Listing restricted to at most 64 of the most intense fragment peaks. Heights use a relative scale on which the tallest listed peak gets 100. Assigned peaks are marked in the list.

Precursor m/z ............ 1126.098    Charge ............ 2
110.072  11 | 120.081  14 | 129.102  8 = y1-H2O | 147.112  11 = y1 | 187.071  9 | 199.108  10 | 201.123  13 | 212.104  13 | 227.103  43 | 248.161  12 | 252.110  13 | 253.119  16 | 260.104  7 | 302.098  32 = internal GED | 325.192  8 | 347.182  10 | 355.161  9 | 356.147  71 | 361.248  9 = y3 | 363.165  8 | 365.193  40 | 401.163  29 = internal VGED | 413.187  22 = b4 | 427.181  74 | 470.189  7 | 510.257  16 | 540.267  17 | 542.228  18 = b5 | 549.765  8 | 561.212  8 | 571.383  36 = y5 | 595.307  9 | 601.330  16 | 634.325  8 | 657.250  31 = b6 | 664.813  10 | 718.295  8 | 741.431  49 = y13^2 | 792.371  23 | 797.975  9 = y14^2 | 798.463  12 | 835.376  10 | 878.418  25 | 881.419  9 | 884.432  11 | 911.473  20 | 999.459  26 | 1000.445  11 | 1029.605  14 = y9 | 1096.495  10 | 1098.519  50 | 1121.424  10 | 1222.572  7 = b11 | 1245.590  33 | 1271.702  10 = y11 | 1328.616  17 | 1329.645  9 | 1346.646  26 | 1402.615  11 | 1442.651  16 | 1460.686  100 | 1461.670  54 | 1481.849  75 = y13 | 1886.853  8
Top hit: C[Pyro-carbamidomethyl]LVGEDIPLNQGC[Carbamidomethyl]LKPLTIK
ID confidence: very low, 35%
Other candidates: another sequence or form - medium, 65%

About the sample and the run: The digest was prepared with trypsin. Which fragmentation method? HCD.